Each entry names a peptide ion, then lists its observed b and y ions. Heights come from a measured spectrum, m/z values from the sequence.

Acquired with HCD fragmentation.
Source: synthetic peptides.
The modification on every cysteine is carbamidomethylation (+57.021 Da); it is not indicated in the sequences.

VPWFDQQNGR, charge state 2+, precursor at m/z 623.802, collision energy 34
> 864.396 100 <y7>
> 1050.475 75 <y8>
> 574.268 44 <y9++>
> 717.327 42 <y6>
> 602.300 31 <y5>
> 1147.528 13 <y9>
> 197.128 13 <b2>
> 474.242 7 <y4>
> 175.119 7 <y1>
> 346.183 4 <y3>
> 525.741 4 <y8++>
> 383.208 4 <b3>
> 232.140 3 <y2>
> 530.276 1 <b4>
> 645.303 1 <b5>
> 432.702 1 <y7++>

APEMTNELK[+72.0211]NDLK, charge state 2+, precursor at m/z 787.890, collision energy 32
> 298.140 100 <b3>
> 169.097 86 <b2>
> 1277.641 78 <y10>
> 1146.600 78 <y9>
> 752.372 75 <y12++>
> 260.197 59 <y2>
> 147.113 55 <y1>
> 489.267 55 <y4>
> 689.383 54 <y5>
> 1045.552 50 <y8>
> 802.467 44 <y6>
> 1406.683 40 <y11>
> 931.509 36 <y7>
> 429.180 20 <b4>
> 375.224 14 <y3>
> 886.398 13 <b8>
> 1315.583 11 <b11>
> 530.228 10 <b5>
> 773.313 7 <b7>
> 644.271 6 <b6>
> 1086.514 2 <b9>
> 523.280 1 <y8++>
> 543.760 1 <b9++>
> 466.258 1 <y7++>
> 1200.557 1 <b10>

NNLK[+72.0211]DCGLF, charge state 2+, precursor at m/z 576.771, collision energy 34
> 166.086 100 <y1>
> 229.093 40 <b2>
> 342.177 38 <b3>
> 542.293 16 <b4>
> 657.320 13 <b5>
> 279.170 8 <y2>
> 329.164 3 <b5++>
> 874.372 2 <b7>
> 817.351 2 <b6>
> 271.650 2 <b4++>

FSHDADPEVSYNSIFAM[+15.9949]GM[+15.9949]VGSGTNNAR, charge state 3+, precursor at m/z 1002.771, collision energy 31
> 776.365 100 <y8>
> 875.433 37 <y9>
> 1079.490 36 <y11>
> 673.258 33 <b6>
> 998.421 27 <b9>
> 719.343 23 <y7>
> 1297.562 22 <y13>
> 175.119 22 <y1>
> 725.299 22 <b13++>
> 632.311 20 <y6>
> 1444.631 19 <y14>
> 1226.525 19 <y12>
> 899.353 16 <b8>
> 822.877 15 <y16++>
> 474.242 15 <y4>
> 246.156 13 <y2>
> 360.199 13 <y3>
> 558.231 9 <b5>
> 649.285 9 <y13++>
> 722.819 9 <y14++>
> 1644.747 8 <y16>
> 1085.453 8 <b10>
> 681.784 8 <b12++>
> 372.167 8 <b3>
> 890.894 8 <b16++>
> 1562.676 6 <b14>
> 1362.560 6 <b12>
> 575.290 6 <y5>
> 613.766 5 <y12++>
> 781.842 5 <b14++>
> 961.430 4 <y18++>
> 1004.946 4 <y19++>
> 1557.715 3 <y15>
> 450.180 3 <b8++>
> 992.923 3 <b18++>
> 1449.592 3 <b13>
> 1054.480 2 <y20++>
> 624.762 2 <b11++>
> 779.361 1 <y15++>
> 1386.603 1 <y26++>
> 1780.781 1 <b16>
> 1167.528 1 <y22++>
> 1260.560 1 <y24++>
> 770.310 1 <b7>
> 1216.512 1 <b23++>

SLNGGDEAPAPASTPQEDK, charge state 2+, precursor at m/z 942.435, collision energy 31
> 1140.553 100 <y11>
> 616.294 91 <y5>
> 972.463 76 <y9>
> 1211.590 24 <y12>
> 804.373 15 <y7>
> 201.123 15 <b2>
> 1043.500 13 <y10>
> 717.341 12 <y6>
> 744.316 9 <b8>
> 315.166 8 <b3>
> 262.140 6 <y2>
> 391.182 6 <y3>
> 372.188 5 <b4>
> 1340.633 5 <y13>
> 544.236 5 <b6>
> 486.735 4 <y9++>
> 519.241 4 <y4>
> 875.411 4 <y8>
> 522.254 4 <y10++>
> 147.113 3 <y1>
> 1512.681 3 <y15>
> 673.279 3 <b7>
> 1080.496 2 <b12>
> 912.406 2 <b10>
> 1683.746 1 <y17>
> 1268.575 1 <b14>
> 1569.703 1 <y16>
> 1455.660 1 <y14>
> 841.369 1 <b9>
> 429.209 1 <b5>
> 842.376 1 <y17++>
> 1493.687 1 <b16>
> 570.780 1 <y11++>
> 606.299 1 <y12++>
> 728.334 1 <y14++>

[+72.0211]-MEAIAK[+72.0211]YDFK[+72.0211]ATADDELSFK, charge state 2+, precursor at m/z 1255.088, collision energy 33
> 1096.516 100 <y10>
> 1558.727 91 <y13>
> 1721.791 80 <y14>
> 1025.479 74 <y9>
> 924.431 50 <y8>
> 494.297 43 <y4>
> 1296.632 41 <y11>
> 1443.700 39 <y12>
> 147.113 39 <y1>
> 381.213 38 <y3>
> 738.367 31 <y6>
> 853.394 29 <y7>

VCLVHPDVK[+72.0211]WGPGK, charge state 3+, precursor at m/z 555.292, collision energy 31
> 147.113 100 <y1>
> 1055.552 67 <y9>
> 646.343 66 <y11++>
> 301.187 45 <y3>
> 596.809 37 <y10++>
> 544.288 37 <y5>
> 358.208 34 <y4>
> 702.885 34 <y12++>
> 744.404 27 <y6>
> 204.134 25 <y2>
> 528.280 17 <y9++>
> 843.472 15 <y7>
> 1192.611 13 <y10>
> 272.648 7 <y5++>
> 958.499 7 <y8>
> 730.871 6 <b12++>
> 1460.735 2 <b12>
> 1291.679 2 <y11>
> 821.397 1 <b7>

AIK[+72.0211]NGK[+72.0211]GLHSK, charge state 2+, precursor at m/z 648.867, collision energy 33
> 912.490 100 <y8>
> 1112.606 70 <y9>
> 798.447 45 <y7>
> 556.807 45 <y9++>
> 371.204 30 <y3>
> 385.245 24 <b3>
> 541.309 24 <y5>
> 234.145 22 <y2>
> 185.128 16 <b2>
> 741.425 10 <y6>
> 147.113 7 <y1>
> 613.349 6 <y10++>
> 1063.589 5 <b9>
> 484.288 5 <y4>
> 499.287 3 <b4>
> 556.309 2 <b5>

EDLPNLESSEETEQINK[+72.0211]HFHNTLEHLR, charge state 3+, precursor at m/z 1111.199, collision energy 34
> 175.119 100 <y1>
> 1166.607 83 <y9>
> 1019.538 73 <y8>
> 1261.107 52 <y20++>
> 245.077 49 <b2>
> 1303.665 48 <y10>
> 882.479 46 <y7>
> 425.262 34 <y3>
> 288.203 26 <y2>
> 1325.628 24 <y21++>
> 865.958 23 <y13++>
> 554.305 23 <y4>

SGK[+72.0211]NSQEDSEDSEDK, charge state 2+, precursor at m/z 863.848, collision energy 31
> 345.177 100 <b3>
> 1268.476 52 <y11>
> 478.214 46 <y4>
> 1053.385 44 <y9>
> 1382.519 44 <y12>
> 809.316 37 <y7>
> 593.241 29 <y5>
> 924.343 25 <y8>
> 459.220 23 <b4>
> 262.140 14 <y2>
> 1181.444 13 <y10>
> 722.284 13 <y6>
> 145.061 12 <b2>
> 147.113 9 <y1>
> 820.332 6 <y14++>
> 546.252 6 <b5>
> 674.310 5 <b6>
> 1005.412 5 <b9>
> 1249.481 4 <b11>
> 391.182 4 <y3>
> 1465.556 1 <b13>

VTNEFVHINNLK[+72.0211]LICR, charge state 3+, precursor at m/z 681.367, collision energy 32
> 175.119 100 <y1>
> 201.123 79 <b2>
> 591.277 49 <b5>
> 690.346 41 <b6>
> 584.791 18 <b10++>
> 1281.659 14 <b11>
> 1054.532 11 <b9>
> 799.945 7 <y12++>
> 827.405 6 <b7>
> 414.206 6 <b7++>
> 854.475 5 <b14++>
> 551.805 4 <y8++>
> 1215.688 4 <y9>
> 1481.775 4 <b12>
> 527.769 3 <b9++>
> 444.209 2 <b4>
> 1168.575 1 <b10>

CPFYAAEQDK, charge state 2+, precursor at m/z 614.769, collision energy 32
> 661.315 100 <y6>
> 405.159 93 <b3>
> 824.378 89 <y7>
> 971.447 76 <y8>
> 590.278 52 <y5>
> 534.753 38 <y9++>
> 147.113 33 <y1>
> 258.091 29 <b2>
> 262.140 27 <y2>
> 519.241 24 <y4>
> 390.198 24 <y3>
> 1068.500 18 <y9>
> 568.222 12 <b4>
> 710.297 9 <b6>
> 639.260 7 <b5>
> 486.227 5 <y8++>
> 839.339 4 <b7>
> 1082.425 4 <b9>
> 967.398 1 <b8>
> 331.161 1 <y6++>
> 412.693 1 <y7++>

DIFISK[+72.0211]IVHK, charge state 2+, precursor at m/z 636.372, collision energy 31
> 783.472 100 <y6>
> 229.118 87 <b2>
> 376.187 53 <b3>
> 284.172 35 <y2>
> 896.556 30 <y7>
> 522.316 24 <y8++>
> 383.240 24 <y3>
> 147.113 22 <y1>
> 696.440 18 <y5>
> 1043.625 13 <y8>
> 496.324 10 <y4>
> 392.240 7 <y6++>
> 489.271 5 <b4>
> 448.782 5 <y7++>
> 578.858 2 <y9++>
> 776.419 1 <b6>
> 889.503 1 <b7>
> 348.724 1 <y5++>